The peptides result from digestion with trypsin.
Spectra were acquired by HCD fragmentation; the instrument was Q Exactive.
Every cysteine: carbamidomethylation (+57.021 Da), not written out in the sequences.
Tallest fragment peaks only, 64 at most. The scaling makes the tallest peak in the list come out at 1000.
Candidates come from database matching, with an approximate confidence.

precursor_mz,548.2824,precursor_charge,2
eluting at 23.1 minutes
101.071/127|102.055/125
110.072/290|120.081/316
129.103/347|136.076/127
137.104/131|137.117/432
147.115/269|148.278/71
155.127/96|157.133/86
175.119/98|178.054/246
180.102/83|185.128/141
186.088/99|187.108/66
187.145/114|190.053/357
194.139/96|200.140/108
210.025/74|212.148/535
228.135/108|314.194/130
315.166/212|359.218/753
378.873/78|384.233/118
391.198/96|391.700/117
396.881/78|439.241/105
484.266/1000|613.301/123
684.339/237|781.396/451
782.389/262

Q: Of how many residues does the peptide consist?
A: It contains 12 residues.

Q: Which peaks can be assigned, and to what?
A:
155.127 y1 +K(+8)
384.233 y4 +TGA
613.301 y6 +ND
684.339 y7 +A
781.396 y8 +P
391.198 y8^2
228.135 b3 +GGL
315.166 b4 +S
137.117 y1-18
200.140 a3

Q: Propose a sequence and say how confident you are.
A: GGLSPANDTGAK(+8), probability 0.99

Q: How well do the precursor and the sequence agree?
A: Computed m/z 548.2797, giving +5.0 ppm error.

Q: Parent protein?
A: Glycylpeptide N-tetradecanoyltransferase 1 (NMT1, P30419, Homo sapiens), residues 44 to 55.

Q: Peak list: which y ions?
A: y1, y4, y6, y7 and y8.